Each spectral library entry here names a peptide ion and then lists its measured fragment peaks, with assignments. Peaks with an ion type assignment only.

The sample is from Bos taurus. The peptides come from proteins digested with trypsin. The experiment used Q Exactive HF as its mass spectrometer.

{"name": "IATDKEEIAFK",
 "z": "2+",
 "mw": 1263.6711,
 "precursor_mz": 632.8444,
 "ms2": [[120.081,48,"imm(F)"],[129.102,82,"y(1)-H2O"],[130.086,36,"y(1)-NH3"],[147.113,69,"y(1)"],[157.134,68,"a(2)"],[173.092,6,"int(AT)"],[185.128,83,"b(2)"],[217.082,8,"int(TD)"],[244.130,9,"int(DK)"],[276.170,8,"y(2)-H2O"],[286.176,23,"b(3)"],[294.181,58,"y(2)"],[327.167,5,"int(TDK-H2O)"],[345.177,6,"int(TDK)"],[365.218,30,"y(3)"],[401.203,8,"b(4)"],[432.745,19,"y(7)²⁺"],[443.215,5,"int(EEIA)"],[478.300,17,"y(4)"],[490.259,23,"y(8)²⁺"],[531.776,21,"y(9)-H2O²⁺"],[540.782,84,"y(9)²⁺"],[567.297,30,"y(10)-H2O²⁺"],[576.300,100,"y(10)²⁺"],[589.329,6,"y(5)-H2O"],[607.341,13,"y(5)"],[623.836,39,"precursor-H2O²⁺"],[658.341,10,"b(6)"],[718.375,7,"y(6)-H2O"],[736.386,36,"y(6)"],[769.372,7,"b(7)-H2O"],[787.384,31,"b(7)"],[864.477,28,"y(7)"],[900.466,11,"b(8)"],[953.490,7,"b(9)-H2O"],[971.505,16,"b(9)"],[979.505,29,"y(8)"],[1080.555,45,"y(9)"],[1151.591,15,"y(10)"]]}
Probability: 99%